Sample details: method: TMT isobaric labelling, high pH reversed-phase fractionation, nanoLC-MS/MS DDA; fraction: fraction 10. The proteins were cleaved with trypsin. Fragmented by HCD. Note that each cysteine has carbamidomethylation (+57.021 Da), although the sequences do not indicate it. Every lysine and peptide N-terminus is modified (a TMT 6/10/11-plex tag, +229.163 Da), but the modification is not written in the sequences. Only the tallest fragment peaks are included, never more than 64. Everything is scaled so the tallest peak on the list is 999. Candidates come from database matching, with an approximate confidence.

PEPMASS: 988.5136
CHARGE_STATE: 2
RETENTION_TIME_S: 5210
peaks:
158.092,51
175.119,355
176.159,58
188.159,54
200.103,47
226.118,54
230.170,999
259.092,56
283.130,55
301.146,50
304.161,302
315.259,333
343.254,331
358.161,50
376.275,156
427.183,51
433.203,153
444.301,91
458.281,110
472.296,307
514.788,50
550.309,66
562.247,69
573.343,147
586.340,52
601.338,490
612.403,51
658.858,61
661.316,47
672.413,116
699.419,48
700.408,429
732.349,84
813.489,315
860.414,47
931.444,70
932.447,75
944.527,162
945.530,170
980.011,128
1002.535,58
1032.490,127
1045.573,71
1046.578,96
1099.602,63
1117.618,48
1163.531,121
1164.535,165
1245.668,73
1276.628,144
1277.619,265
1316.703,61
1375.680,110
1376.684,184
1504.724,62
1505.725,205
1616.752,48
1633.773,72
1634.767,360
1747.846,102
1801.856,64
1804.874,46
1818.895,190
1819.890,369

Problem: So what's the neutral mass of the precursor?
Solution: The neutral mass is 1975.013 Da, from (m/z − 1.00728) × 2.

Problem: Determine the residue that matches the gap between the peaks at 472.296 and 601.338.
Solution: The peaks are 129.042 apart, matching glutamate (E) with residue mass 129.043.

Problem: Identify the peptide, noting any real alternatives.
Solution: IEEVLMTAQAVEEER (0.99)

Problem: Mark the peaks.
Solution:
m/z 158.092: y1-NH3
m/z 175.119: y1
m/z 200.103: internal-AQ
m/z 230.170: tag ion
m/z 259.092: internal-EE
m/z 304.161: y2
m/z 315.259: a1
m/z 343.254: b1
m/z 358.161: internal-EEV
m/z 433.203: y3
m/z 444.301: a2
m/z 472.296: b2
m/z 562.247: y4
m/z 573.343: a3
m/z 601.338: b3
m/z 661.316: y5
m/z 672.413: a4
m/z 700.408: b4
m/z 732.349: y6
m/z 813.489: b5
m/z 860.414: y7
m/z 931.444: y8
m/z 932.447: y8 isotope
m/z 944.527: b6
m/z 945.530: b6 isotope
m/z 980.011: p-NH3++
m/z 1032.490: y9
m/z 1045.573: b7
m/z 1163.531: y10
m/z 1164.535: y10 isotope
m/z 1276.628: y11
m/z 1375.680: y12
m/z 1376.684: y12 isotope
m/z 1504.724: y13
m/z 1616.752: y14-NH3
m/z 1633.773: y14

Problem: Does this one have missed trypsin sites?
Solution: None present.

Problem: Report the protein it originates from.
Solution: Rho guanine nucleotide exchange factor 12 (Arhgef12, Q8R4H2, Mus musculus), residues 526 to 540.

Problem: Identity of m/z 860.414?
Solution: The peak at m/z 860.414 is assigned to y7, which represents the last 7 residues (QAVEEER), charge 1+.

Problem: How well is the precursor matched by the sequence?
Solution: The calculated m/z equals 988.5140; accordingly, the error equals -0.4 ppm.